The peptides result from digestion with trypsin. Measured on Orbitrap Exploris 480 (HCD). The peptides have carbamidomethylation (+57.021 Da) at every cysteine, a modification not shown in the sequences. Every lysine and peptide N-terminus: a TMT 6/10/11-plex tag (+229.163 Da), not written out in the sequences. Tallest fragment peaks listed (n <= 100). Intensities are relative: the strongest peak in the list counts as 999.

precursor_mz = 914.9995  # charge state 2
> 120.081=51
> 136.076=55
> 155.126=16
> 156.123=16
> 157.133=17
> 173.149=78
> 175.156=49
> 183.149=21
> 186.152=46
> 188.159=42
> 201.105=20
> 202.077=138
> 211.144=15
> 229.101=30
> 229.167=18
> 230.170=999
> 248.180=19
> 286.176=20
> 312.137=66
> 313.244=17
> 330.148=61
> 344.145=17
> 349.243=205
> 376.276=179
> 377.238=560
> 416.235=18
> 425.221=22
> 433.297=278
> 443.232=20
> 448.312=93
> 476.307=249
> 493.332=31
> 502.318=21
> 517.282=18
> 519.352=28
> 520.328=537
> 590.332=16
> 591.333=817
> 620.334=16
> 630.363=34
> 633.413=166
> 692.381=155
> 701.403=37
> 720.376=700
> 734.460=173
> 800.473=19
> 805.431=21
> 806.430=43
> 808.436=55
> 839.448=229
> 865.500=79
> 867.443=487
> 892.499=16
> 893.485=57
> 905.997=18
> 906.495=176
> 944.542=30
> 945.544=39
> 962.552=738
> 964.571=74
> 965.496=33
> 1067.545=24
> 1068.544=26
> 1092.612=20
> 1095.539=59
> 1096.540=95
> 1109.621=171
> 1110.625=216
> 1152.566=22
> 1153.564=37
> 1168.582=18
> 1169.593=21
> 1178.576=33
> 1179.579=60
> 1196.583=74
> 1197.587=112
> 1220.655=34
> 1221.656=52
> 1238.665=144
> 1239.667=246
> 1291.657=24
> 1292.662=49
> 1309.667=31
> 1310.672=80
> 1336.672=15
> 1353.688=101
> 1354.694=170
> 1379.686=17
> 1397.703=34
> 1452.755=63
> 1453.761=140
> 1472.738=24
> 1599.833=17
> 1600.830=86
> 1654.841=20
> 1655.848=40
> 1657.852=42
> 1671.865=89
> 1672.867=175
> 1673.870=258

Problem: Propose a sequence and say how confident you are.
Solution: FVDEFPMTISGK
ID confidence: 0.99
Lower-ranked matches: none

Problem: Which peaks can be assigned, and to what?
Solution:
376.276 y1 +K
433.297 y2 +G
520.328 y3 +S
633.413 y4 +I
734.460 y5 +T
865.500 y6 +M
962.552 y7 +P
1109.621 y8 +F
1238.665 y9 +E
1353.688 y10 +D
1452.755 y11 +V
377.238 b1 +F
476.307 b2 +V
591.333 b3 +D
720.376 b4 +E
867.443 b5 +F
1095.539 b7 +PM
1196.583 b8 +T
1309.667 b9 +I
502.318 y3-18
944.542 y7-18
1220.655 y9-18
1336.672 y10-17
1178.576 b8-18
1291.657 b9-18
349.243 a1
448.312 a2
692.381 a4
839.448 a5
1067.545 a7
1168.582 a8
905.997 prec-18^2+
201.105 PM-28 internal
229.101 PM internal
312.137 PMT-18 internal
330.148 PMT internal
344.145 VDE internal
443.232 PMTI internal
120.081 imm F
230.170 whole tag
1068.544 a7 13C
1110.625 y8 13C
1169.593 a8 13C

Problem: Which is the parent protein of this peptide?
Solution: AMP-binding protein (EG352_10580, A0AAD1DV91, Chryseobacterium indologenes), residues 508 to 519 (shared; other genes: 5).

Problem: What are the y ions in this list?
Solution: y1, y2, y3, y4, y5, y6, y7, y8, y9, y10 and y11.